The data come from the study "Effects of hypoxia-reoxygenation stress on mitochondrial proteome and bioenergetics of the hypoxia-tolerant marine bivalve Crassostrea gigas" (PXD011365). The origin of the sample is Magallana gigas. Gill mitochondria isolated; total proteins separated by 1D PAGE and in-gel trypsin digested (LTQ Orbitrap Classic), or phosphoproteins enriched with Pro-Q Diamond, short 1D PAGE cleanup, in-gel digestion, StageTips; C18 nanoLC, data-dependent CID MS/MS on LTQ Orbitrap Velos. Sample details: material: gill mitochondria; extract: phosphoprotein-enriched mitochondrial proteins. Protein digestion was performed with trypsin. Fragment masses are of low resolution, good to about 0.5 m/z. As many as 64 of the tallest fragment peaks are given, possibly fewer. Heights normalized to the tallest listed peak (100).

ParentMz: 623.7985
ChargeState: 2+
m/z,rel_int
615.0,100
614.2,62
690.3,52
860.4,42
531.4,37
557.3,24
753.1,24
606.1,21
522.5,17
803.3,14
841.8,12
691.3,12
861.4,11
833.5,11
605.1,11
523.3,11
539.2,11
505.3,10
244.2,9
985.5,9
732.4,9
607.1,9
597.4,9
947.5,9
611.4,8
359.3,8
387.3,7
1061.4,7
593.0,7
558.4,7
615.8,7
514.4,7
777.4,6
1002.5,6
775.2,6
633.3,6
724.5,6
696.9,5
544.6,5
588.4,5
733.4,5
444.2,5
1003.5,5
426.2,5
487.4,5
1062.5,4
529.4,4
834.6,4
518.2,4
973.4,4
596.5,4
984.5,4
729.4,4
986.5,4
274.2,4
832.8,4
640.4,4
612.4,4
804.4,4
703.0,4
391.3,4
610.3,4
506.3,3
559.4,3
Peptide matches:
  GTDIGIGDDVER (99%)
Mods: none
Calculated monoisotopic mass: 1245.5837 Da
Error: -1.0 ppm
Matched intensity: 52%
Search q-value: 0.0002
Observed mass: 1245.582 Da
Residues the ladder does not order: G1-D3, D9-R12
Fragment matches:
ion	m/z
b3	274.2
b4	387.3
b5-18	426.2
b5	444.2
y9^2+	487.4
y4	518.2
b6-18	539.2
b6	557.3
b6 iso1	558.4
b7	614.2
precursor-18^2+	615.0
y5	633.3
y6	690.3
y6 iso1	691.3
b8	729.4
y7	803.3
y7 iso1	804.4
y8	860.4
y8 iso1	861.4
y9	973.4